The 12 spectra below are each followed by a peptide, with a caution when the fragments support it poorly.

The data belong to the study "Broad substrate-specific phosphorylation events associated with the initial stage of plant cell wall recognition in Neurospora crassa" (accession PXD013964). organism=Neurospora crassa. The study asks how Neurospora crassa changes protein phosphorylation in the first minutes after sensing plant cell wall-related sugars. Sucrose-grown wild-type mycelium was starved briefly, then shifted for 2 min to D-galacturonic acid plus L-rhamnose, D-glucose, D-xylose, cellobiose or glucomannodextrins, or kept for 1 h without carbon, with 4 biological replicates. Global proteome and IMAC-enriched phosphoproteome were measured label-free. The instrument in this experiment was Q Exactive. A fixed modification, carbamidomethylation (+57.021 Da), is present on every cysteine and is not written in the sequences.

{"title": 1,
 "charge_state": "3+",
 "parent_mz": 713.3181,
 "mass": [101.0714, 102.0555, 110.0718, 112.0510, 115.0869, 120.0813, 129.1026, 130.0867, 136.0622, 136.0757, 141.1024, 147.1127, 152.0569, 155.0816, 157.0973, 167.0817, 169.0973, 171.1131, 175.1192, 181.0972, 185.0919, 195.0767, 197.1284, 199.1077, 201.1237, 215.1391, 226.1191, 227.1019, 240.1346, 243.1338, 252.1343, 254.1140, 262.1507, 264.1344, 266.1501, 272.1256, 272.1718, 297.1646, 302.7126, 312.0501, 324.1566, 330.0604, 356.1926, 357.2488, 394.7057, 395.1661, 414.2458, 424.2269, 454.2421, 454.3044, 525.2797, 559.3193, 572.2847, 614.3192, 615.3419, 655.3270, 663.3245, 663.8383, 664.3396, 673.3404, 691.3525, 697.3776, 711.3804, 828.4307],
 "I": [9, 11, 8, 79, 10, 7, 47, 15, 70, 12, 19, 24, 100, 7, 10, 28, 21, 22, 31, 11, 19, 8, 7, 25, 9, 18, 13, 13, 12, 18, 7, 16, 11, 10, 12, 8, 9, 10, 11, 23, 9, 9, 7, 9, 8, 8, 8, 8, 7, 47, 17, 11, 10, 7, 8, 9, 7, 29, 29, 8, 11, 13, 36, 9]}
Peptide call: TPSRT(+79.97)PS(+79.97)PPTQMNEPPIK, less likely or TPS(+79.97)RTPS(+79.97)PPTQMNEPPIK, less likely or T(+79.97)PSRTPS(+79.97)PPTQMNEPPIK, less likely
Annotated peaks (best match): 147.1127: y1+, 357.2488: y3+, 454.3044: y4+, 697.3776: y6+, 828.4307: y7+, 199.1077: b2+, 129.1026: y1-H2O+, 130.0867: y1-NH3+, 181.0972: b2-H2O+, 424.2269: b4-H2O+, 525.2797: b5-H3PO4+, 395.1661: b7-H3PO4++, 171.1131: a2+, 101.0714: Q immonium, 102.0555: E immonium

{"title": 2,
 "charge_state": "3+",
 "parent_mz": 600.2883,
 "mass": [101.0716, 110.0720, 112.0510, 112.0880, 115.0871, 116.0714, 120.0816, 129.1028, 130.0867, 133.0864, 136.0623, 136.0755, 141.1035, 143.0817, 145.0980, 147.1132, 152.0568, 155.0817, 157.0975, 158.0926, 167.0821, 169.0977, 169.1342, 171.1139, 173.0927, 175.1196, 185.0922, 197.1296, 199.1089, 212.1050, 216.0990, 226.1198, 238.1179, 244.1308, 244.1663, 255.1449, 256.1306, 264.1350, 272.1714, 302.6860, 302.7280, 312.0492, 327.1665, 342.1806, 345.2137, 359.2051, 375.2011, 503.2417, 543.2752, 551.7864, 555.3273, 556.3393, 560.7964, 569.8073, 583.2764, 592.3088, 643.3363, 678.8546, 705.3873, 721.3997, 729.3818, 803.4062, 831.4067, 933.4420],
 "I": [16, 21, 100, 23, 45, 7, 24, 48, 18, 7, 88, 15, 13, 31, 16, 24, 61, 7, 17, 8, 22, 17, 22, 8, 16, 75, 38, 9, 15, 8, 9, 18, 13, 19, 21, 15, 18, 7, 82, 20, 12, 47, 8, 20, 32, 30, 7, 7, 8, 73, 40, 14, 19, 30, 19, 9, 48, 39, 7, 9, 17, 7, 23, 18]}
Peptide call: AATTAFSSSRPS(+79.97)PVPSR, more likely than not or AATTAFS(+79.97)SSRPSPVPSR, less likely
Annotated peaks (best match): 175.1196: y1+, 359.2051: y3+, 555.3273: y5+, 143.0817: b2+, 244.1308: b3+, 158.0926: y1-NH3+, 342.1806: y3-NH3+, 721.3997: y7-H3PO4+, 569.8073: y11-H3PO4++, 643.3363: y12-H3PO4++, 678.8546: y13-H3PO4++, 729.3818: y14-H3PO4++, 226.1198: b3-H2O+, 327.1665: b4-H2O+, 115.0871: a2+, 112.0880: R-NH3 immonium, 120.0816: F immonium, 556.3393: y5+ isotope

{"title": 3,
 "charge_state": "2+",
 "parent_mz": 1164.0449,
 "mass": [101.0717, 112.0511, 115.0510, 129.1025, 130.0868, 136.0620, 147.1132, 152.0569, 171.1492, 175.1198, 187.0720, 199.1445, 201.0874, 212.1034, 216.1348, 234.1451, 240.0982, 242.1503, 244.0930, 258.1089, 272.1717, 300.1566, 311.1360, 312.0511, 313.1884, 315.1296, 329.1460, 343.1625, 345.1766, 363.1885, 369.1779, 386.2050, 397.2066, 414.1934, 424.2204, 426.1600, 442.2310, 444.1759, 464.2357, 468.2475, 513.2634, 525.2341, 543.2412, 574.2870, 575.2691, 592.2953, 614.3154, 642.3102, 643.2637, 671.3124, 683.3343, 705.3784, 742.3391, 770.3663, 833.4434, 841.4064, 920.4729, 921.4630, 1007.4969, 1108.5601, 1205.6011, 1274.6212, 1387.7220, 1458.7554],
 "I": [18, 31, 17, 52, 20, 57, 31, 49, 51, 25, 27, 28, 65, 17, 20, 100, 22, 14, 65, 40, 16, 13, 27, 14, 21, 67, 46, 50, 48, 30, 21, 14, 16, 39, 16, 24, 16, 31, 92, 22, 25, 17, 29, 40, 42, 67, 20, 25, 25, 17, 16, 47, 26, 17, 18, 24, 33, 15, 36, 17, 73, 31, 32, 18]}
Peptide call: VVGGEAEQALS(+79.97)PTSSQIQTESK picked at isotope +1, almost certain
Mods: phosphorylation on S11 | Cleavages seen: 18 of 21 | Order not shown by the fragments: L10-S11
Annotated peaks: 147.1132: y1+, 234.1451: y2+, 363.1885: y3+, 464.2357: y4+, 592.2953: y5+, 705.3784: y6+, 833.4434: y7+, 920.4729: y8+, 1007.4969: y9+, 1108.5601: y10+, 1205.6011: y11+, 199.1445: b2+, 313.1884: b4+, 442.2310: b5+, 513.2634: b6+, 642.3102: b7+, 770.3663: b8+, 841.4064: b9+, 129.1025: y1-H2O+, 130.0868: y1-NH3+, 216.1348: y2-H2O+, 345.1766: y3-H2O+, 574.2870: y5-H2O+, 575.2691: y5-NH3+, 1274.6212: y12-H3PO4+, 1458.7554: y14-H3PO4+, 424.2204: b5-H2O+, 171.1492: a2+, 614.3154: a7+, 115.0510: internal GG, 187.0720: internal GE, 201.0874: internal EA, 240.0982: internal EQ-H2O, 242.1503: internal QI, 244.0930: internal GGE, 258.1089: internal EQ, 311.1360: internal AEQ-H2O, 315.1296: internal GGEA, 329.1460: internal AEQ, 343.1625: internal VGGE, 101.0717: Q immonium, 921.4630: y8+ isotope

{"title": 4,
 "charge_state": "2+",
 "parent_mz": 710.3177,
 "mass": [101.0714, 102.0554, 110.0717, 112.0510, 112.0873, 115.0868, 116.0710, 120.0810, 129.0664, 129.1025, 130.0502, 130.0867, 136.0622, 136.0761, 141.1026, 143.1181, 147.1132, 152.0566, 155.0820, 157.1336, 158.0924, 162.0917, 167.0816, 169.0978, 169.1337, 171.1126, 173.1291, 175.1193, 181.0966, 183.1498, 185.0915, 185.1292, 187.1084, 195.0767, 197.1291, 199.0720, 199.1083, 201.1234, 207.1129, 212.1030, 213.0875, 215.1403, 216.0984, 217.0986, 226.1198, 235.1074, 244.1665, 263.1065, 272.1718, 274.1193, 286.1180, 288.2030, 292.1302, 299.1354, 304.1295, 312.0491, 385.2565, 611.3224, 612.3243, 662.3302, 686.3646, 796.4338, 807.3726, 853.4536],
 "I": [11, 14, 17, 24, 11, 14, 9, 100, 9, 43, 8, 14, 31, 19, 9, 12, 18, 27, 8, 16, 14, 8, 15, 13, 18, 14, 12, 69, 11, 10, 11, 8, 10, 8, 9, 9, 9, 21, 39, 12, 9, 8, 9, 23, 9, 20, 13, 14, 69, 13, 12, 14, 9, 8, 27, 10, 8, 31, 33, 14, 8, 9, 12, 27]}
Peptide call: FSSFGSPGTLS(+79.97)PR, highly likely or FSSFGSPGT(+79.97)LSPR, less likely
Mods: phosphorylation on S11 | Cleavages seen: 4 of 12 | Order not shown by the fragments: F1-S2, S3-S6, P7-S11
Annotated peaks (best match): 175.1193: y1+, 272.1718: y2+, 807.3726: y7+, 235.1074: b2+, 158.0924: y1-NH3+, 612.3243: y6-H3PO4+, 796.4338: y8-H3PO4+, 853.4536: y9-H3PO4+, 217.0986: b2-H2O+, 304.1295: b3-H2O+, 207.1129: a2+, 274.1193: internal SFG-H2O, 292.1302: internal SFG, 299.1354: internal GSPG, 112.0873: R-NH3 immonium, 120.0810: F immonium

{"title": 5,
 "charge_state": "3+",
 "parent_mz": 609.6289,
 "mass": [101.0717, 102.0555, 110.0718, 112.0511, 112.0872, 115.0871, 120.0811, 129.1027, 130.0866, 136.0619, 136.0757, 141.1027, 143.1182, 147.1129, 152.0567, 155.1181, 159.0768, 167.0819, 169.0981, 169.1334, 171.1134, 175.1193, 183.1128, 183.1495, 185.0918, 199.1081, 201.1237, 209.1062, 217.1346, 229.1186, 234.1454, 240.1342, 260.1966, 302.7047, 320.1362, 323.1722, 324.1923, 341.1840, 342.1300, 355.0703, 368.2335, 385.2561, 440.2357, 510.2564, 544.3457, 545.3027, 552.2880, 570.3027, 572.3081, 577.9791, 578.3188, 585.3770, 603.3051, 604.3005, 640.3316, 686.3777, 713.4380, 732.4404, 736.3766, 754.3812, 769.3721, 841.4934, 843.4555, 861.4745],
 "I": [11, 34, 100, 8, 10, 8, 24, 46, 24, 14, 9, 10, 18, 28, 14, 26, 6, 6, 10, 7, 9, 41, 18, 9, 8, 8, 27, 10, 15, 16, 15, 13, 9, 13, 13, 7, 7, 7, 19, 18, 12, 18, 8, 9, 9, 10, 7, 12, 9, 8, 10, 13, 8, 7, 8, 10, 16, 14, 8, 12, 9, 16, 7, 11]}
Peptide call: S(+79.97)IGTIDAEVESTGNILK, more likely than not or SIGT(+79.97)IDAEVESTGNILK, less likely
Annotated peaks (best match): 147.1129: y1+, 260.1966: y2+, 544.3457: y5+, 732.4404: y7+, 861.4745: y8+, 545.3027: y10++, 129.1027: y1-H2O+, 130.0866: y1-NH3+, 843.4555: y8-H2O+, 572.3081: y11-NH3++, 736.3766: y14-H2O++, 183.1128: b2-H3PO4+, 240.1342: b3-H3PO4+, 341.1840: b4-H3PO4+, 640.3316: b7-H3PO4+, 769.3721: b8-H3PO4+, 102.0555: E immonium

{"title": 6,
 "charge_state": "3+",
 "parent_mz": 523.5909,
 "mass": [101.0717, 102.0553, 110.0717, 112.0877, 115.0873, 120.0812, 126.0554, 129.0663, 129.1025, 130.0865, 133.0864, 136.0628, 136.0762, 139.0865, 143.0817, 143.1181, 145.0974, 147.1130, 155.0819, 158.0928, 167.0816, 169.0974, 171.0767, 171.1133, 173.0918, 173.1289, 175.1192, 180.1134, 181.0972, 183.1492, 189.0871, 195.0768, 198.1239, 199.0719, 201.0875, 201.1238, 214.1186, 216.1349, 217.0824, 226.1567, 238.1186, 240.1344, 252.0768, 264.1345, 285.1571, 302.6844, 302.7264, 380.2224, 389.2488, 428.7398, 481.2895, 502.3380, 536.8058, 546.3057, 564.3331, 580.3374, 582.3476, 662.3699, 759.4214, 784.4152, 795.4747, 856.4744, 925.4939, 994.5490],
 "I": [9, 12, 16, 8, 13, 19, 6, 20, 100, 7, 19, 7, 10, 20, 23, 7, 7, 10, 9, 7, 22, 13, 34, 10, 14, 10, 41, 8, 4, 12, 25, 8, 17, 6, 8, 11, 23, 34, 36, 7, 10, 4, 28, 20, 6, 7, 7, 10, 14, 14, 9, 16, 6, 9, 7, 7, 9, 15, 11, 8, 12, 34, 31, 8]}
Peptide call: unidentified

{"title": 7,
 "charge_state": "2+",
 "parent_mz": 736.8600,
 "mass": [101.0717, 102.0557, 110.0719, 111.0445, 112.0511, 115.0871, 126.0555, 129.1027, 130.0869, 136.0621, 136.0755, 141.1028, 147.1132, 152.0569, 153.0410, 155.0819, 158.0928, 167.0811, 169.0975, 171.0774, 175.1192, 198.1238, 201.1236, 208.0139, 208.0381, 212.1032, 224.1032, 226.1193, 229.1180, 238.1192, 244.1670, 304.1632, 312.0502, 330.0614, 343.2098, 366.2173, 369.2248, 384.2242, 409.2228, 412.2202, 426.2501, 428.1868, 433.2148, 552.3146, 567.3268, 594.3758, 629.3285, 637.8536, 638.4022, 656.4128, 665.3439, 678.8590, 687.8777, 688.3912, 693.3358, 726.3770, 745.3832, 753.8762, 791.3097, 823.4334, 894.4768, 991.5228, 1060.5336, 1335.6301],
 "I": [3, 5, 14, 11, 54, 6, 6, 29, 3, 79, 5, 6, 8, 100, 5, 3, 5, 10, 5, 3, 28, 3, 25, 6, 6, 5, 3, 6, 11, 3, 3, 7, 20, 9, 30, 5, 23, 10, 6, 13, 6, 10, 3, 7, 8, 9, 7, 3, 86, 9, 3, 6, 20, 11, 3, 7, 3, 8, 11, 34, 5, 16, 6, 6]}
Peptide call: KSVS(+79.97)PAPPPVEER, highly likely or KS(+79.97)VSPAPPPVEER, less likely
Mods: phosphorylation on S4 | Cleavages seen: 7 of 12 | Order not shown by the fragments: K1-S4, P9-E11
Annotated peaks (best match): 175.1192: y1+, 304.1632: y2+, 629.3285: y5+, 726.3770: y6+, 823.4334: y7+, 412.2202: y7++, 894.4768: y8+, 991.5228: y9+, 158.0928: y1-NH3+, 1060.5336: y10-H3PO4+, 198.1238: b2-H2O+, 384.2242: b4-H3PO4+, 552.3146: b6-H3PO4+, 687.8777: precursor-H3PO4++, 102.0557: E immonium, 688.3912: precursor-H3PO4++ isotope

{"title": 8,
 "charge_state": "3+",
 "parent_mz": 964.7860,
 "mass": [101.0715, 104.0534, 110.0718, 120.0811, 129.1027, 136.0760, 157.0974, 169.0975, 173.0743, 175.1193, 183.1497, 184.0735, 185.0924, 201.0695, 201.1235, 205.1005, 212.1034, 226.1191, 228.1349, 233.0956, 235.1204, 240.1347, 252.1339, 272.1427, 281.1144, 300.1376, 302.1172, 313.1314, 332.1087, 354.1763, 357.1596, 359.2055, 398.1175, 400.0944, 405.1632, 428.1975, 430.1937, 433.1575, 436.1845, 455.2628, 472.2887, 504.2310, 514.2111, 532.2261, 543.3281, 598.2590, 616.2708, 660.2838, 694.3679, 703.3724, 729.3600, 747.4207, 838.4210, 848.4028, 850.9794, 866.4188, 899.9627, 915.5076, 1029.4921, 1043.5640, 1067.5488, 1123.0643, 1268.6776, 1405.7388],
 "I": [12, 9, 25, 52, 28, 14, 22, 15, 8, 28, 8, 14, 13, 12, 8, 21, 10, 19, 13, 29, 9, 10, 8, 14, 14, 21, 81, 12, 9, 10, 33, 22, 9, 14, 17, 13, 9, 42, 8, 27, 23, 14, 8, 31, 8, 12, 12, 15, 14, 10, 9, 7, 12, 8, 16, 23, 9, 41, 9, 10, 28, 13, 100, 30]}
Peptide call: TMS(+79.97)MVQPSSASWIHPQQPAGFAPSIR picked at isotope +1, highly likely or T(+79.97)MSMVQPSSASWIHPQQPAGFAPSIR picked at isotope +1, less likely
Mods: phosphorylation on S3 | Cleavages seen: 11 of 25 | Order not shown by the fragments: T1-M2, M4-Q6, P7-I13, P15-Q16, P18-A19, G20-F21, P23-I25
Annotated peaks (best match): 175.1193: y1+, 472.2887: y4+, 543.3281: y5+, 747.4207: y7+, 915.5076: y9+, 1043.5640: y10+, 1268.6776: y12+, 1405.7388: y13+, 703.3724: y13++, 1067.5488: y20++, 233.0956: b2+, 400.0944: b3+, 455.2628: y4-NH3+, 228.1349: y4-NH3++, 694.3679: y13-H2O++, 1123.0643: y21-NH3++, 302.1172: b3-H3PO4+, 433.1575: b4-H3PO4+, 532.2261: b5-H3PO4+, 660.2838: b6-H3PO4+, 205.1005: a2+, 157.0974: internal PS-CO, 169.0975: internal PA, 185.0924: internal PS, 201.1235: internal SI, 226.1191: internal QP, 235.1204: internal HP, 354.1763: internal PQQ, 398.1175: internal S(+79.97)MV, 430.1937: internal PSSAS, 616.2708: internal PSSASW, 101.0715: Q immonium, 104.0534: M immonium, 110.0718: H immonium, 120.0811: F immonium

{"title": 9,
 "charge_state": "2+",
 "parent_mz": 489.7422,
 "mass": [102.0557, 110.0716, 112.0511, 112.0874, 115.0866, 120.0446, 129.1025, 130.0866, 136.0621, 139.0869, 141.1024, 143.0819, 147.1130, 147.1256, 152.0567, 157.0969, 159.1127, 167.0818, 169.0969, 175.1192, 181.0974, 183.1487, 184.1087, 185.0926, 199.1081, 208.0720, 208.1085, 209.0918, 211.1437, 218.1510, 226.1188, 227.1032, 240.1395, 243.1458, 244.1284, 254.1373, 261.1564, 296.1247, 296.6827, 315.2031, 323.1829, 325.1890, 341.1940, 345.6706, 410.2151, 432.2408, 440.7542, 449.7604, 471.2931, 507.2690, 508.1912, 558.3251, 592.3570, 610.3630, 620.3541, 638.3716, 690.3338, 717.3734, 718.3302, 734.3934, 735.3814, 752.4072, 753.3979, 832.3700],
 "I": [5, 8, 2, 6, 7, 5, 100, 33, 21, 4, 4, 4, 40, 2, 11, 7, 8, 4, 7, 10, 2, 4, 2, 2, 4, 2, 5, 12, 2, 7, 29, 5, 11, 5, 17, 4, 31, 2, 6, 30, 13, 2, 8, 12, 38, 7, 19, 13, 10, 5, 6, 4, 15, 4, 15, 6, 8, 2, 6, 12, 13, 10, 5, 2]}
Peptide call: SPRS(+79.97)PLNK, more likely than not or S(+79.97)PRSPLNK, less likely
Annotated peaks (best match): 147.1130: y1+, 261.1564: y2+, 471.2931: y4+, 185.0926: b2+, 341.1940: b3+, 508.1912: b4+, 718.3302: b6+, 832.3700: b7+, 129.1025: y1-H2O+, 130.0866: y1-NH3+, 243.1458: y2-H2O+, 244.1284: y2-NH3+, 167.0818: b2-H2O+, 323.1829: b3-H2O+, 410.2151: b4-H3PO4+, 507.2690: b5-H3PO4+, 254.1373: b5-H3PO4++, 620.3541: b6-H3PO4+, 734.3934: b7-H3PO4+, 157.0969: a2+, 690.3338: a6+, 440.7542: precursor-H3PO4++, 325.1890: internal PLN, 112.0874: R-NH3 immonium

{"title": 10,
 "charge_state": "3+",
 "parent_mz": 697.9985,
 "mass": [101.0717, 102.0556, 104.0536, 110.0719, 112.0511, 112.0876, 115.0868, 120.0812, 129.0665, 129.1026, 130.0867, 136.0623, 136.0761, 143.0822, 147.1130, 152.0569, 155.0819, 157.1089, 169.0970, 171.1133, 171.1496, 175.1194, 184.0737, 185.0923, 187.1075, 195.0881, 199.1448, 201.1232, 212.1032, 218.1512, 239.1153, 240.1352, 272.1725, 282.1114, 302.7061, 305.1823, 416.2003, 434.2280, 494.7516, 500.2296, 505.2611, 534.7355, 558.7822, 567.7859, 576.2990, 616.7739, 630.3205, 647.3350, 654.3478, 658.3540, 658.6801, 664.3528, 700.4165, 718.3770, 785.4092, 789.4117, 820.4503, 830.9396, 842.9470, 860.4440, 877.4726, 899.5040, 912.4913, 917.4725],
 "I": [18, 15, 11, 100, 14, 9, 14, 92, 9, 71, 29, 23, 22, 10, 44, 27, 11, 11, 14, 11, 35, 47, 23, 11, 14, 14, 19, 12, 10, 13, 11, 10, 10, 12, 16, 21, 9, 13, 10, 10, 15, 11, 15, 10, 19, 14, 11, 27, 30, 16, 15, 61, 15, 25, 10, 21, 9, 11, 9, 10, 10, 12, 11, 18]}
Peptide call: HTSRPSLAS(+79.97)SAGAAAAAAESAK, less likely or HTSRPS(+79.97)LASSAGAAAAAAESAK, less likely or HTS(+79.97)RPSLASSAGAAAAAAESAK, less likely or HTSRPSLASS(+79.97)AGAAAAAAESAK, less likely
Annotated peaks (best match): 147.1130: y1+, 218.1512: y2+, 305.1823: y3+, 434.2280: y4+, 505.2611: y5+, 576.2990: y6+, 647.3350: y7+, 718.3770: y8+, 789.4117: y9+, 860.4440: y10+, 917.4725: y11+, 494.7516: y12++, 239.1153: b2+, 616.7739: b12++, 129.1026: y1-H2O+, 130.0867: y1-NH3+, 201.1232: y2-NH3+, 630.3205: y7-NH3+, 500.2296: b9-H2O++, 567.7859: b12-H3PO4++, 102.0556: E immonium, 110.0719: H immonium, 112.0876: R-NH3 immonium

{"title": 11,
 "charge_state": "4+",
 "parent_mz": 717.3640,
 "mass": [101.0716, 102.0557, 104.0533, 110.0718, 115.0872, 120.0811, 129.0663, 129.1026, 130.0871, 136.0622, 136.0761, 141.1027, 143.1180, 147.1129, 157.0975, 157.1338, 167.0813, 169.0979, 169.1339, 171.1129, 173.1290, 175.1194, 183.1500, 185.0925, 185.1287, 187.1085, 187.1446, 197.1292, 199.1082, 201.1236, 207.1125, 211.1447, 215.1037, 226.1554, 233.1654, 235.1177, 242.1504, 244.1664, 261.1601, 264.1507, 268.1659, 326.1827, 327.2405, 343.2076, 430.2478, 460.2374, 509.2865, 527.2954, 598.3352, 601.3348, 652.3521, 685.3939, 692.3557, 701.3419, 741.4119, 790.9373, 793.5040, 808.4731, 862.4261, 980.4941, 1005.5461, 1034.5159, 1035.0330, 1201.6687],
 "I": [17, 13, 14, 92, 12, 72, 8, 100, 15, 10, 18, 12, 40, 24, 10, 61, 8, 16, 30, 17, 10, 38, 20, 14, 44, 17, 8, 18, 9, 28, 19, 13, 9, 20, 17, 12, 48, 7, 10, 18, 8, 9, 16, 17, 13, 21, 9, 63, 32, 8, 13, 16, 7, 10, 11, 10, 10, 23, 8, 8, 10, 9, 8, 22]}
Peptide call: no confident match

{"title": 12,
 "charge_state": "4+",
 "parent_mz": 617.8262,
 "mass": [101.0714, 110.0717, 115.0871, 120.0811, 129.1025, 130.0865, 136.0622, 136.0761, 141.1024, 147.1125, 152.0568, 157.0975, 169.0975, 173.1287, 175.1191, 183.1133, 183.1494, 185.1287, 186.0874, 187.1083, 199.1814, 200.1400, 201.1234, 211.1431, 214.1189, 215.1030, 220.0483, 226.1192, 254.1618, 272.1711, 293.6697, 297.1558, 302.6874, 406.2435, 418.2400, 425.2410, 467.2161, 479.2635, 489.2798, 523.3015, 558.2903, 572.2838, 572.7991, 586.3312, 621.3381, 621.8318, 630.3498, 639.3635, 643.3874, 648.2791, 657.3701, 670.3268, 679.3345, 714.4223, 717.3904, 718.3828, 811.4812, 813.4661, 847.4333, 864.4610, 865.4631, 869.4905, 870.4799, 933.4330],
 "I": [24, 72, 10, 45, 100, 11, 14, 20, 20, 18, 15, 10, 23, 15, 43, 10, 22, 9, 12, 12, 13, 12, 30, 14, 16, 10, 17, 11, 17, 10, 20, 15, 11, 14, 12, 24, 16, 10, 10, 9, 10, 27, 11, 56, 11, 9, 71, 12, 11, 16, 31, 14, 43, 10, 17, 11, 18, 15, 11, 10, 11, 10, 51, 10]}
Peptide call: no peptide assigned